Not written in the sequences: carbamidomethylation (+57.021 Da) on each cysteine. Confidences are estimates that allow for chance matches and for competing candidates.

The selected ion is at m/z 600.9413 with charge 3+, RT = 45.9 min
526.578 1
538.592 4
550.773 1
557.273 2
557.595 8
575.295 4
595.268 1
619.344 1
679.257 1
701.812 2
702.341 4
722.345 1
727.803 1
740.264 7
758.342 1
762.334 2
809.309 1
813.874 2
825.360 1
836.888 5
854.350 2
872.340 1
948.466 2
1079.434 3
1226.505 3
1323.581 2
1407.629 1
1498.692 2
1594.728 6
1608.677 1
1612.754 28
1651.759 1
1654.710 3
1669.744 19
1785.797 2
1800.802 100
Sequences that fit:
#1 MGPISTDLPEFVEAEK with a calcium ion in place of two protons (+37.947 Da); the site is not settled [90%]
Organism: Flavobacterium johnsoniae
Identified fragments: 575.295 is y5; 948.466 is y8; 701.812 is y12^2; 758.342 is y13^2; 1612.754 is y14; 1669.744 is y15; 740.264 is b7; 1079.434 is b10; 1226.505 is b11; 1654.710 is b15; 1498.692 is y13-17; 1594.728 is y14-18; 1651.759 is y15-18; 595.268 is precursor-17^3; 1800.802 is precursor

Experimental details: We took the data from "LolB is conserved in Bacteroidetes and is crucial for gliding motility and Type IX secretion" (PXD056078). The sample was obtained from Flavobacterium johnsoniae. Cleaved with trypsin. Instrument = timsTOF Pro.